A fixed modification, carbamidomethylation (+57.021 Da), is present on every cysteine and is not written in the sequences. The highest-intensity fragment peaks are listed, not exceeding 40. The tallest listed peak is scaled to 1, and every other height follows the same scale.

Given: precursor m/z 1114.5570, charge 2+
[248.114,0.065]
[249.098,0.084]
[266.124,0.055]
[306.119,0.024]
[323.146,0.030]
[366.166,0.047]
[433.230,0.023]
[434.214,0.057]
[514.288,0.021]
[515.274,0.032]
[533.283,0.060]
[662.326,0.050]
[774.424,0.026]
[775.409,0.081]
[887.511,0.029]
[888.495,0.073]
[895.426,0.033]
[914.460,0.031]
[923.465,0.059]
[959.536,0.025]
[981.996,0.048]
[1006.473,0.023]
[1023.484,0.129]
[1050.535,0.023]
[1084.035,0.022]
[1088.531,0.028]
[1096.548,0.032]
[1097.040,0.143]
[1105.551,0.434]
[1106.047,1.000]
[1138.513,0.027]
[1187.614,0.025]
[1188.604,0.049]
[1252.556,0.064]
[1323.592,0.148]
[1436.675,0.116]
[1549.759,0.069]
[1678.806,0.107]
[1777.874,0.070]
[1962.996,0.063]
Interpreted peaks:
248.114 b(2)-18
249.098 b(2)-17
266.124 b(2)
306.119 b(3)-17
323.146 b(3)
366.166 y(3)
433.230 b(4)-18
434.214 b(4)-17
533.283 b(5)-17
662.326 b(6)-17
774.424 b(7)-18
775.409 b(7)-17
887.511 b(8)-18
888.495 b(8)-17
895.426 y(8)
923.465 b(17)-17(2+)
959.536 b(9)-17
981.996 y(18)(2+)
1023.484 y(9)
1050.535 y(19)(2+)
1105.551 precursor-18(2+)
1106.047 precursor-17(2+)
1138.513 y(10)
1187.614 b(11)-18
1188.604 b(11)-17
1252.556 y(11)
1323.592 y(12)
1436.675 y(13)
1549.759 y(14)
1678.806 y(15)
1777.874 y(16)
1962.996 y(18)
Peptide candidates:
- QHGKVEIIANDQGNRTTPSY - secure
Calculated mass: 2227.0982 Da
Precursor mass error: +0.6 ppm
Share of listed intensity explained: 91%
Backbone bonds with an ion: 13 of 19
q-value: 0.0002
Measured neutral mass: 2227.099 Da

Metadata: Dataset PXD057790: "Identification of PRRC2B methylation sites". The sample analysed here came from Homo sapiens. Sample details: strain: HEK 293T; extract: chymotrypsin digest. enzyme=chymotrypsin. MS instrument: Q Exactive | fragmentation: HCD.